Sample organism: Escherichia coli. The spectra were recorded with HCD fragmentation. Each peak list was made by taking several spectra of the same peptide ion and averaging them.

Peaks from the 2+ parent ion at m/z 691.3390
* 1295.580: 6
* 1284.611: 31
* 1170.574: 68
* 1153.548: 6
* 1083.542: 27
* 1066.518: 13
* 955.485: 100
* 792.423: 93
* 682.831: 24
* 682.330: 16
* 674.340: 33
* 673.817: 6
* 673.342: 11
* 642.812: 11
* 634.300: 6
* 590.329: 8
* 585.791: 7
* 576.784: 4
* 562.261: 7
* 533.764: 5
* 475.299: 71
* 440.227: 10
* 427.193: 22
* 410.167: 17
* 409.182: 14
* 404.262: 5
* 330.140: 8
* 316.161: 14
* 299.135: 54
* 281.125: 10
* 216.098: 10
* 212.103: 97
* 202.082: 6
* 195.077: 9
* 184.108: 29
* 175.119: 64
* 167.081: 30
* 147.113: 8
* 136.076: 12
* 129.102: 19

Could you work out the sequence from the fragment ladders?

The neutral mass of the precursor (m/z 691.3390, 2+) is 1380.663 Da.

In the y series, reading runs from the C-terminus and begins at water plus a proton (19.018):
y1 175.119: +156.101 = R
y3 404.262: +229.143 = a gap that could be K + T
y4 475.299: +71.037 = A
y5 590.329: +115.030 = D
y7 792.423: +202.094 = a gap that could be A + M, or C + V, or T + T
y8 955.485: +163.062 = Y
y9 1083.542: +128.057 = Q
y10 1170.574: +87.032 = S
y11 1284.611: +114.037 = N
Between the last y ion and the whole peptide (MH+): 97.06 = P

Here is the b series, read from the N-terminus and starting from a proton (1.007):
b2 212.103: +211.096 = a gap that could be N + P
b3 299.135: +87.032 = S
b4 427.193: +128.058 = Q

Together the steps give PNSQY{202.094}DA{229.143}R, with each open stretch written as its mass.

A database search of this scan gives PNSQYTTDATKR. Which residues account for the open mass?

202.094 = TT (calculated 202.095)
229.143 = TK (calculated 229.143)
Whole peptide: calculated 1380.663 Da, measured 1380.663.

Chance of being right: 99%
Identified fragments: 955.485 y8; 212.103 b2; 792.423 y7; 475.299 y4; 1170.574 y10; 175.119 y1; 299.135 b3; 674.340 y6-NH3; 1284.611 y11; 184.108 a2; 1083.542 y9; 682.831 parent-NH3(2+); 427.193 b4; 410.167 b4-NH3; 682.330 parent-H2O(2+); 409.182 b4-H2O; 1066.518 y9-NH3; 136.076 Y immonium; 642.812 y11(2+); 216.098 int(SQ); 281.125 b3-H2O; 195.077 b2-NH3; 330.140 int(NSQ); 590.329 y5; 585.791 y10(2+); 202.082 int(NS); 1153.548 y10-NH3; 634.300 y11-NH3(2+); 533.764 y9-NH3(2+); 404.262 y3; 576.784 y10-H2O(2+)